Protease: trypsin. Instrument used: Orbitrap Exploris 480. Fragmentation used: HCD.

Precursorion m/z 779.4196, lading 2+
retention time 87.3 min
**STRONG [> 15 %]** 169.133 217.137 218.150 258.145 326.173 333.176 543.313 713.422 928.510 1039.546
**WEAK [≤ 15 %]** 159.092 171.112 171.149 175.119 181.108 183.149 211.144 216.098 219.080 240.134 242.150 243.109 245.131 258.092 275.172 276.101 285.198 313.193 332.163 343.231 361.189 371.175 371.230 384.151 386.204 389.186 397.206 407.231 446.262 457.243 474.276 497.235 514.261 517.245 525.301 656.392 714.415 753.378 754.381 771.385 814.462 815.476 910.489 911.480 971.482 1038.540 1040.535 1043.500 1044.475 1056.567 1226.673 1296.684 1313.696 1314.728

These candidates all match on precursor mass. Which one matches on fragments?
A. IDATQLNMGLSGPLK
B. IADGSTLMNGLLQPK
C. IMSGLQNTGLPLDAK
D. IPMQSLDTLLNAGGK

IMSGLQNTGLPLDAK, labeled C. b and y ions matched: 0 for A, 0 for B, 14 for C and 1 for D.

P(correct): 99%
Peak assignments: 171.112 is internal-GL, 183.149 is internal-LP-CO, 211.144 is internal-LP, 216.098 is internal-NT, 217.137 is a2, 218.150 is y2, 219.080 is internal-MS, 240.134 is internal-SGL-H2O, 242.150 is internal-LQ, 243.109 is internal-QN, 245.131 is b2, 258.092 is internal-MSG-H2O, 258.145 is internal-SGL, 276.101 is internal-MSG, 326.173 is internal-PLD, 332.163 is b3, 333.176 is y3, 361.189 is a4, 371.175 is b4-H2O, 386.204 is internal-SGLQ, 389.186 is b4, 397.206 is internal-PLDA, 446.262 is y4, 457.243 is internal-LQNT, 525.301 is y5-H2O, 543.313 is y5, 656.392 is y6, 713.422 is y7, 814.462 is y8, 910.489 is y9-H2O, 911.480 is y9-NH3, 928.510 is y9, 1039.546 is y10-NH3, 1056.567 is y10, 1226.673 is y12, 1296.684 is y13-NH3, 1313.696 is y13